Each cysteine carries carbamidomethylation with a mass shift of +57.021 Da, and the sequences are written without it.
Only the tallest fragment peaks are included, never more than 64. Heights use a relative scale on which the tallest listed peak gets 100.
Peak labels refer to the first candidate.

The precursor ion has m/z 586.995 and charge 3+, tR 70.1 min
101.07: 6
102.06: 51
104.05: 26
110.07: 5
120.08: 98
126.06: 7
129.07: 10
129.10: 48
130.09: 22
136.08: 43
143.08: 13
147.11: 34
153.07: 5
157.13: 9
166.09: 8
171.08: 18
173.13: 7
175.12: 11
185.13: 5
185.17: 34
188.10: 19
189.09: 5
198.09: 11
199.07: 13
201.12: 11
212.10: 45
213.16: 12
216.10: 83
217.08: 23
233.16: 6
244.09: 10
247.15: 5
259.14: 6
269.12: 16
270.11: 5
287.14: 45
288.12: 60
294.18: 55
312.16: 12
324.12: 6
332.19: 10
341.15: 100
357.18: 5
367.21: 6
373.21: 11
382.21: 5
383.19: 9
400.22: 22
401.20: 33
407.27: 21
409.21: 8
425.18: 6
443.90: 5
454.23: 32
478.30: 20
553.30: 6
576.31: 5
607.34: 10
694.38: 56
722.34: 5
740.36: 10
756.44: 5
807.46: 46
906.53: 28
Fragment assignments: y1 +K (147.11); y2 +F (294.18); y3 +L (407.27); y4 +A (478.30); y5 +E (607.34); y6 +S (694.38); y7 +I (807.46); y8 +V (906.53); b2 +NT (216.10); b3 +A (287.14); b4 +L (400.22); b7 +PNE (740.36); y1-H2O (129.10); y1-NH3 (130.09); b2-H2O (198.09); b2-NH3 (199.07); b3-H2O (269.12); b3-NH3 (270.11); b4-H2O (382.21); b4-NH3 (383.19); b7-H2O (722.34); a2 (188.10); a3 (259.14); internal-AL-CO (157.13); internal-IS-CO (173.13); internal-AL (185.13); internal-IV-CO (185.17); internal-SE-CO (189.09); internal-IS (201.12); internal-PN (212.10); internal-IV (213.16); internal-SE (217.08); internal-NE (244.09); internal-SEA (288.12); internal-PNE (341.15); internal-NEI (357.18); internal-ISEA (401.20); internal-LPNE (454.23); internal-PNEIV (553.30); Imm-E (102.06); Imm-F (120.08)
Peptide matches:
  NTALPNEIVISEALFK, probability 99%
Modified residues: none
Theoretical neutral mass: 1757.9564 Da
Matched intensity: 83%
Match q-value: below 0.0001
From protein: Guanylate cyclase domain-containing protein (HMPREF9195_01985, A0AA87TE43)
Residues whose order the peaks leave open: N1-T2, P5-E7

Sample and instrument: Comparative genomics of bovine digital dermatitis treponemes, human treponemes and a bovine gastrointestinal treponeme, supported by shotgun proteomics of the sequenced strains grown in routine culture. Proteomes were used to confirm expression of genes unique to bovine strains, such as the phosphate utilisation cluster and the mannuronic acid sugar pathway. Conditions of this sample: material: cell pellet. The protein sample was treated with trypsin for digestion. The mass spectrometer was Q Exactive.